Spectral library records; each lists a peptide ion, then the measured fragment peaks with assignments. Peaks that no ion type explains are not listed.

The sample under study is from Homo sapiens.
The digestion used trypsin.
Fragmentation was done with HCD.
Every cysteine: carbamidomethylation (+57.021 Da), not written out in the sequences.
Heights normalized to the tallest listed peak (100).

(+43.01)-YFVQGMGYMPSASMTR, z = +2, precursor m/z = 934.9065
[
#1 peak 207.076 41 b1
#2 peak 219.148 6 int. FV-CO
#3 peak 228.134 6 int. VQ
#4 peak 247.143 6 int. FV
#5 peak 276.165 4 y2
#6 peak 285.155 7 int. VQG
#7 peak 354.144 87 b2
#8 peak 374.148 5 int. QGMG
#9 peak 375.202 7 int. FVQ
#10 peak 407.207 4 y3
#11 peak 425.217 5 a3
#12 peak 432.224 5 int. FVQG
#13 peak 453.212 40 b3
#14 peak 494.238 10 y4
#15 peak 581.270 7 b4
#16 peak 621.266 5 b5-NH3
#17 peak 638.291 59 b5
#18 peak 699.799 6 y13-H2O(2+)
#19 peak 732.336 4 y7-NH3
#20 peak 749.359 100 y7
#21 peak 769.331 7 b6
#22 peak 826.352 12 b7
#23 peak 880.399 48 y8
#24 peak 1043.461 22 y9
#25 peak 1100.483 75 y10
#26 peak 1231.522 19 y11
#27 peak 1288.546 68 y12
#28 peak 1399.581 10 y13-NH3
#29 peak 1416.600 31 y13
#30 peak 1515.669 5 y14
]
Confidence: near certain

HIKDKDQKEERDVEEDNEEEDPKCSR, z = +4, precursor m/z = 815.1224
[
#1 peak 175.118 9 y1
#2 peak 223.155 78 a2
#3 peak 251.150 47 b2
#4 peak 324.168 100 y5(2+)
#5 peak 381.682 10 y6(2+)
#6 peak 422.181 20 y3
#7 peak 550.277 18 y4
#8 peak 647.329 79 y5
#9 peak 665.655 17 b16(3+)
#10 peak 703.671 10 b17(3+)
#11 peak 712.640 6 y17(3+)
#12 peak 737.394 12 b6
#13 peak 746.682 8 b18(3+)
#14 peak 762.363 12 y6
#15 peak 780.856 10 y25(4+)
#16 peak 810.875 16 parent-NH3(4+)
#17 peak 875.938 9 b14(2+)
#18 peak 891.404 12 y7
#19 peak 1003.112 38 y24(3+)
#20 peak 1020.454 12 y8
#21 peak 1040.808 6 y25(3+)
#22 peak 1054.997 8 b17(2+)
#23 peak 1297.575 9 b21-NH3(2+)
#24 peak 1306.089 18 b21(2+)
]
Confidence: near certain

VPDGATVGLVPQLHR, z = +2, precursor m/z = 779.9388
[
#1 peak 110.072 14 imm(H)
#2 peak 169.134 14 a2
#3 peak 175.119 28 y1
#4 peak 197.129 10 b2
#5 peak 201.124 6 int. TV
#6 peak 213.087 14 int. PD
#7 peak 226.119 6 int. PQ
#8 peak 230.114 9 int. GAT
#9 peak 270.109 12 int. PDG
#10 peak 312.157 6 b3
#11 peak 312.179 7 y2
#12 peak 341.146 30 int. PDGA
#13 peak 369.178 7 b4
#14 peak 412.220 14 a5
#15 peak 440.215 15 b5
#16 peak 442.194 11 int. PDGAT
#17 peak 513.268 8 a6
#18 peak 523.251 30 b6-H2O
#19 peak 541.263 21 b6
#20 peak 612.335 6 a7
#21 peak 622.319 8 b7-H2O
#22 peak 640.331 11 b7
#23 peak 650.374 88 y5
#24 peak 730.405 26 y14(2+)
#25 peak 749.444 30 y6
#26 peak 770.936 7 parent-H2O(2+)
#27 peak 771.438 7 parent-H2O(2+) M+1
#28 peak 792.426 7 b9-H2O
#29 peak 810.436 13 b9
#30 peak 862.528 18 y7
#31 peak 909.507 8 b10
#32 peak 919.548 100 y8
#33 peak 1018.617 38 y9
#34 peak 1119.665 39 y10
#35 peak 1190.703 6 y11
#36 peak 1247.725 7 y12
#37 peak 1362.755 18 y13
]
Confidence: near certain

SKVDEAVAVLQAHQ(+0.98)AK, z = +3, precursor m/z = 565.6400
[
#1 peak 129.103 100 y1-H2O
#2 peak 130.086 11 y1-NH3
#3 peak 147.113 20 y1
#4 peak 201.123 4 y2-NH3
#5 peak 216.135 23 b2
#6 peak 218.150 7 y2
#7 peak 242.150 8 int. AVA
#8 peak 315.204 7 b3
#9 peak 316.114 10 int. DEA
#10 peak 347.193 4 y3
#11 peak 398.720 9 y7(2+)
#12 peak 400.713 4 b8(2+)
#13 peak 415.185 13 int. VDEA
#14 peak 484.252 13 y4
#15 peak 555.289 16 y5
#16 peak 630.312 14 b6
#17 peak 666.328 10 y6-NH3
#18 peak 683.349 21 y6
#19 peak 729.381 14 b7
#20 peak 796.432 32 y7
#21 peak 800.416 21 b8
#22 peak 895.501 12 y8
#23 peak 899.482 15 b9
#24 peak 966.538 21 y9
]
Confidence: near certain